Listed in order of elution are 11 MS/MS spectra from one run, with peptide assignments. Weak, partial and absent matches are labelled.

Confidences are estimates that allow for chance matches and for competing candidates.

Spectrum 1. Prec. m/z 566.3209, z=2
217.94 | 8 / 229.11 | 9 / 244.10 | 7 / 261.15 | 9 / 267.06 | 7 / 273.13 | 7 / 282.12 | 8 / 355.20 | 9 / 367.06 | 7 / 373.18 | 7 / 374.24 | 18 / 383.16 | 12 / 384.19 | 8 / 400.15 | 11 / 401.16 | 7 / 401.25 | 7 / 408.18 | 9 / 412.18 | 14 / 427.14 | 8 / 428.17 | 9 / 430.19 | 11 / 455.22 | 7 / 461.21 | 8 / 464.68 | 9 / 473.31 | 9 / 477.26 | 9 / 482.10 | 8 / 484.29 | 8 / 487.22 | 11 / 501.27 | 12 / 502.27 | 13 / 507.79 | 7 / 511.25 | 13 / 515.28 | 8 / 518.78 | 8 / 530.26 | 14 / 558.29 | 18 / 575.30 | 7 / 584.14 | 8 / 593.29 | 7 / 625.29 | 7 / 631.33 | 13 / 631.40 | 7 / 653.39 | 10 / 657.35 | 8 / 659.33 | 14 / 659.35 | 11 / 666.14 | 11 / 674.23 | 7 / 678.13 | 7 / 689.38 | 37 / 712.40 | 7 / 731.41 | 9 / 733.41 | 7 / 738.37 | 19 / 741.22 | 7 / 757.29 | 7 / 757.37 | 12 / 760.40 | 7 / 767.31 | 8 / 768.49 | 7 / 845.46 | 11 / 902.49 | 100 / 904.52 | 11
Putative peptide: TKGGVSEVLNK
How sure: 99%
Marked peaks: 902.49 = y9, 689.38 = y6, 374.24 = y3, 659.33 = b7, 631.33 = a7, 845.46 = y8, 473.31 = y4, 261.15 = y2

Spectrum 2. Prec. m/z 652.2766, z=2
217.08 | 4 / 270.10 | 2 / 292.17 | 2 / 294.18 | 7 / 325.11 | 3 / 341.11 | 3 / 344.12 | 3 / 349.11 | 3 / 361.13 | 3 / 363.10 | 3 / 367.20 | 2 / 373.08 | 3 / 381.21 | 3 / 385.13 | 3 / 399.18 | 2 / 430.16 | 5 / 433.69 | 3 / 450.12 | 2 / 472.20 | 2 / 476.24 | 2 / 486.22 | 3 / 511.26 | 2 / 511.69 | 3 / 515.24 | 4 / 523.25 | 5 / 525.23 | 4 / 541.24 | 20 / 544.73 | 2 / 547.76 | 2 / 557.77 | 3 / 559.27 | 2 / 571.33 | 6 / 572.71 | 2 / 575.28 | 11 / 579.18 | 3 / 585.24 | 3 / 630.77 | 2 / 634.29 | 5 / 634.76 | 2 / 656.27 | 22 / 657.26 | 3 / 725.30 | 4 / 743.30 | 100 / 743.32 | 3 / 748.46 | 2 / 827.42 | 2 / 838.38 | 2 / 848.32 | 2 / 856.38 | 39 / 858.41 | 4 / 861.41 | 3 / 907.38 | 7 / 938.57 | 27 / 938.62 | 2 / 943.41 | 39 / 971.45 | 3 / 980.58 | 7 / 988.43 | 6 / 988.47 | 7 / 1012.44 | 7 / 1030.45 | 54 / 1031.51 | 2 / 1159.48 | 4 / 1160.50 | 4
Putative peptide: GSESSLSDC[+57.0215]SFK
How sure: 99%
Marked peaks: 743.30 = y6, 1030.45 = y9, 943.41 = y8, 856.38 = y7, 656.27 = y5, 541.24 = y4, 294.18 = y2, 1012.44 = y9-H2O, 430.16 = b5-H2O, 217.08 = int(SE), 725.30 = y6-H2O, 1159.48 = y10, 381.21 = y3, 361.13 = b4, 363.10 = int(SDC[+57.0215]), 838.38 = y7-H2O

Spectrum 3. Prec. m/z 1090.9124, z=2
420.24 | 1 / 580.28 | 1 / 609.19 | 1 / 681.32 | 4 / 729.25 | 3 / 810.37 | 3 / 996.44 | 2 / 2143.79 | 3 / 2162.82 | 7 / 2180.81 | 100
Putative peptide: EPC[+57.0215]GSDTC[+57.0215]YDWETC[+57.0215]SVSK
How sure: 90%
Marked peaks: 2180.81 = precursor, 681.32 = y6, 729.25 = b7-H2O, 810.37 = y7, 996.44 = y8, 420.24 = y4, 580.28 = y5

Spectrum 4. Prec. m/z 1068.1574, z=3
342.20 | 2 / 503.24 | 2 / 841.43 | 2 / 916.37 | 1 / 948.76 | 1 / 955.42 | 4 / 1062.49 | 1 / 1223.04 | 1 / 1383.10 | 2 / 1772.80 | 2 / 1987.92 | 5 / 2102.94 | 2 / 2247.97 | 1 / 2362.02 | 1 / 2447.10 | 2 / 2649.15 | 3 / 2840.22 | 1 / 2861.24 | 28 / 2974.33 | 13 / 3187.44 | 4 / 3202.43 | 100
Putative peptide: VELPDSDC[+57.0215]ALDSKPQTTETC[+57.0215]NPQIC[+57.0215]PAR
How sure: 90%
Marked peaks: 3202.43 = precursor, 2861.24 = y25, 2974.33 = y26, 1987.92 = y17, 2649.15 = y23, 342.20 = b3, 2102.94 = y18, 1772.80 = y15, 503.24 = y4, 2447.10 = y21, 841.43 = y7, 1062.49 = precursor-NH3^3, 2362.02 = b21, 916.37 = b8, 2247.97 = b20

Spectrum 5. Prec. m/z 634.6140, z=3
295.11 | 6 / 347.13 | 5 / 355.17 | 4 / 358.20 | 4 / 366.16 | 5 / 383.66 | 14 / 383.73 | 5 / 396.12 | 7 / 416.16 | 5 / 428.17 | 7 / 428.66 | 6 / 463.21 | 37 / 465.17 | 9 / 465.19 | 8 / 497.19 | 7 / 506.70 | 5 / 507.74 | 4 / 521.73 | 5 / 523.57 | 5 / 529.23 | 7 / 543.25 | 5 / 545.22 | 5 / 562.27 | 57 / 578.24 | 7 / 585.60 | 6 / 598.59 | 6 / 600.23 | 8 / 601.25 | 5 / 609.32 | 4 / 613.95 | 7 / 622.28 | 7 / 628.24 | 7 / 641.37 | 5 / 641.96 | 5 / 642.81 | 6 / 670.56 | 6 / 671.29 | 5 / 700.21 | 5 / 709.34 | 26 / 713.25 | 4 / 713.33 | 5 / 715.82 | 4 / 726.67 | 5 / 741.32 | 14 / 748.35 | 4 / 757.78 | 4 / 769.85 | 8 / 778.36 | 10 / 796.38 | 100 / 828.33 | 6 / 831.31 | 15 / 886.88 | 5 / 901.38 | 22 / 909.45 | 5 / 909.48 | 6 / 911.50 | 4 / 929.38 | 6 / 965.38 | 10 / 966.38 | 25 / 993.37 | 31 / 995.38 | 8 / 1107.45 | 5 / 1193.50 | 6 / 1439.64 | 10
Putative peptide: M[+15.9949]FAPHDDYLSFVC[+57.0215]QR
How sure: 99%
Marked peaks: 796.38 = y6, 562.27 = y4, 463.21 = b4, 993.37 = b8, 709.34 = y5, 741.32 = int(PHDDYL), 1439.64 = b12, 778.36 = y6-H2O, 965.38 = a8, 465.17 = int(PHDD), 497.19 = b8^2, 628.24 = int(PHDDY), 585.60 = y14^3, 295.11 = b2, 929.38 = b8-CH4SO, 1193.50 = b10, 909.45 = y7, 355.17 = y5^2

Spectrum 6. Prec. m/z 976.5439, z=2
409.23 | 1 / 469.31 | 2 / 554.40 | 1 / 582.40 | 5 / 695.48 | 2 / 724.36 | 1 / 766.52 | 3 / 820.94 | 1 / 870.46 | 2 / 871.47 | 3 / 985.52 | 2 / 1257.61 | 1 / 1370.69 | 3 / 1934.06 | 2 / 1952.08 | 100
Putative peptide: VLKQILASDLFSSAAFGGK
How sure: 90%
Marked peaks: 1952.08 = precursor, 582.40 = b5, 1370.69 = y14, 766.52 = b7, 870.46 = y17^2, 695.48 = b6, 469.31 = b4, 724.36 = y8, 1257.61 = y13

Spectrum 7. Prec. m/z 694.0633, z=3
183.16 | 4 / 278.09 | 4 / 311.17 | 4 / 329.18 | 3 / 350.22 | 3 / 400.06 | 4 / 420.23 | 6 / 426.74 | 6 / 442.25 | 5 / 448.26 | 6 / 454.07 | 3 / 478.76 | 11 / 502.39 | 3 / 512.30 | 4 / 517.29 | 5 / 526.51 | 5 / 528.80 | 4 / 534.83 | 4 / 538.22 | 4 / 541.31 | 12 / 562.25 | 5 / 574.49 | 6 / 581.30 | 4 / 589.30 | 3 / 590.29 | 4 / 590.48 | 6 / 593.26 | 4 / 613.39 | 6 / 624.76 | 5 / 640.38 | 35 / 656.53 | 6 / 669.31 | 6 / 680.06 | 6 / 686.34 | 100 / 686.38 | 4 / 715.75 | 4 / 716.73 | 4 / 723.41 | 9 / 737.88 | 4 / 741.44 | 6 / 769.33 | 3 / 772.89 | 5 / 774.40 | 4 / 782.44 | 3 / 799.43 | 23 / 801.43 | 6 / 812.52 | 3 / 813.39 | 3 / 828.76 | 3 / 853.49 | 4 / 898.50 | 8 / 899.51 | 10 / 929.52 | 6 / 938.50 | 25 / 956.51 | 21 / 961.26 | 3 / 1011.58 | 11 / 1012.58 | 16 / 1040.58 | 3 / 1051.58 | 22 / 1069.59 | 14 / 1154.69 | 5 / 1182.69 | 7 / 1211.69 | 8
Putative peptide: GRIDVVTQSLLVLPEGVER
How sure: 99%
Marked peaks: 686.34 = y6, 640.38 = b6, 938.50 = b9-H2O, 799.43 = y7, 1051.58 = b10-H2O, 956.51 = b9, 1069.59 = b10, 541.31 = b5, 478.76 = b9^2, 1011.58 = y9, 723.41 = b7-H2O, 898.50 = y8, 1211.69 = y11, 1182.69 = b11, 669.31 = y6-NH3, 442.25 = b4, 1154.69 = a11, 311.17 = int(VTQ-H2O), 329.18 = int(VTQ), 1040.58 = precursor^2, 589.30 = y5

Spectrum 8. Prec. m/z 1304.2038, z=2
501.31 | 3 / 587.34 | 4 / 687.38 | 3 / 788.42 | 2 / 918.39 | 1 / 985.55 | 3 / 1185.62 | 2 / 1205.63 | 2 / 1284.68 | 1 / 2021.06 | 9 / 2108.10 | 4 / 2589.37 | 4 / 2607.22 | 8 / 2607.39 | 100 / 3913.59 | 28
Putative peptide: VVTSLSPPTDLNVVSNPVTGELNVR
How sure: 90%
Marked peaks: 2607.39 = precursor, 2021.06 = y19, 587.34 = b6, 2108.10 = y20, 501.31 = y4, 687.38 = y6, 788.42 = y7, 1185.62 = y11, 1284.68 = y12

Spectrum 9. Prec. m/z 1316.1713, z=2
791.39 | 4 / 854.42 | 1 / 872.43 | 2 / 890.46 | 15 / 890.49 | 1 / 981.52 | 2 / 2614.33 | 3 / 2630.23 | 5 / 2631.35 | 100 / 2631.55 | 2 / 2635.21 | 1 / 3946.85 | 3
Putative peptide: LAELNSYVPVTSFTGALTNEYLTK
How sure: 60%
Competing matches: none of these [40%]
Marked peaks: 2631.35 = precursor, 890.46 = b8, 791.39 = b7, 981.52 = y8

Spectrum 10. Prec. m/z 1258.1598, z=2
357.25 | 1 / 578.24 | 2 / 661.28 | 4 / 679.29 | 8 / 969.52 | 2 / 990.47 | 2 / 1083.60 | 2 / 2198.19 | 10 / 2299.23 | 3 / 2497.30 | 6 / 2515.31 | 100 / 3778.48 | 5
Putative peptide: TDTPYTPTLSELIIENIEQPLK
How sure: 90%
Marked peaks: 2515.31 = precursor, 2198.19 = y19, 679.29 = b6, 661.28 = b6-H2O, 2299.23 = y20, 1083.60 = y9, 990.47 = b9, 578.24 = b5, 357.25 = y3

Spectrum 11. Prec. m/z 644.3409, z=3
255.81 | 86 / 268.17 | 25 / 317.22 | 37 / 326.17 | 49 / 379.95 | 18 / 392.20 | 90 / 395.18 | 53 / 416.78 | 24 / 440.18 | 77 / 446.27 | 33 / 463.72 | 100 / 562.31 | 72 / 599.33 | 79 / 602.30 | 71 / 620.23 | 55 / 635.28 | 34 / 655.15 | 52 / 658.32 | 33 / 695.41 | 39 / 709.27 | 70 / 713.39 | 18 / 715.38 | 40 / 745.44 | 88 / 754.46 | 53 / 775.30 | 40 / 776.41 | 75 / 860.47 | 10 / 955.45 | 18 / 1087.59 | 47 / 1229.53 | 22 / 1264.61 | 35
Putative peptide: SGLVNMLEAGVDTVVEIGK
How sure: 90%
Marked peaks: 745.44 = y7, 602.30 = b6, 1087.59 = y11, 715.38 = b7, 317.22 = y3, 446.27 = y4, 955.45 = b10-NH3, 860.47 = y8

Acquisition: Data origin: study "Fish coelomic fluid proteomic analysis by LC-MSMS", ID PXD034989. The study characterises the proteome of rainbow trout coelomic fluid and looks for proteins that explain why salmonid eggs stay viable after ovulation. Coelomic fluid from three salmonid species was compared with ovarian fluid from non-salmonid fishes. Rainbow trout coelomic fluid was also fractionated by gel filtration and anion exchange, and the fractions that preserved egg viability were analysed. The proteins had been digested by trypsin. Data were collected on timsTOF Pro.